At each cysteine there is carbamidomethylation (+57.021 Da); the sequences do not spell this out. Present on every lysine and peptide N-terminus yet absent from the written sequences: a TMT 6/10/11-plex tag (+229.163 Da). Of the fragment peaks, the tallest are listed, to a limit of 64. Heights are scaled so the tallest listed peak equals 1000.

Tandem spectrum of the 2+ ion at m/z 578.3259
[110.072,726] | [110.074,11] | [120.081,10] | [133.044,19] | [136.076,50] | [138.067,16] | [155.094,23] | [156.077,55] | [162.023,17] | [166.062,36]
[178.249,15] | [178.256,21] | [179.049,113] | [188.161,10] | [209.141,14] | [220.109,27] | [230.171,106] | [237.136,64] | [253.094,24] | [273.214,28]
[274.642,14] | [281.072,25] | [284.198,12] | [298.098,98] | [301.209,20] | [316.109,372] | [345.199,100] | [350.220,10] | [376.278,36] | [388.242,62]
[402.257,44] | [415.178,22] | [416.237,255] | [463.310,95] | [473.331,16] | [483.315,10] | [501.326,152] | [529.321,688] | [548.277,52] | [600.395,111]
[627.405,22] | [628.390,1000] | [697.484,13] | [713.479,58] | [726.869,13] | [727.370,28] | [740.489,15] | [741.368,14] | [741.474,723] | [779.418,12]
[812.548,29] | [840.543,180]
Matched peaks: y1 +C = 179.049; y2 +H = 316.109; y3 +V = 415.178; b1 +D = 345.199; b2 +A = 416.237; b3 +L = 529.321; b4 +V = 628.390; b5 +L = 741.474; b6 +V = 840.543; y2-18 = 298.098; a2 = 388.242; a3 = 501.326; a4 = 600.395; a5 = 713.479; a6 = 812.548; internal-VH-28 = 209.141; internal-VH = 237.136; internal-ALV = 284.198; internal-LVH = 350.220; imm. H = 110.072; imm. C(cam) = 133.044; tag ion = 230.171
First choice: DALVLVHC (very high, 99%)
Elemental formula: C48[13C]4H87N12[15N]O14S
Calculated monoisotopic mass: 1154.6321 Da
Share of listed intensity explained: 86%
Bonds covered: 7 of 7
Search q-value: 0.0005
Organism: Desulfitobacterium hafniense
Neutral mass: 1154.637 Da
Order taken from the database: none

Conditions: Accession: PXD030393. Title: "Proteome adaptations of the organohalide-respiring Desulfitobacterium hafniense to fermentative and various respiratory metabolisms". This sample is of Desulfitobacterium hafniense DCB-2 origin. Recorded for this sample: strain: DCB-2; material: cells; extract: OFF-Gel peptide fraction; fraction: 03. Digestion of the proteins employed trypsin. Data were collected with HCD fragmentation on Orbitrap Fusion Lumos.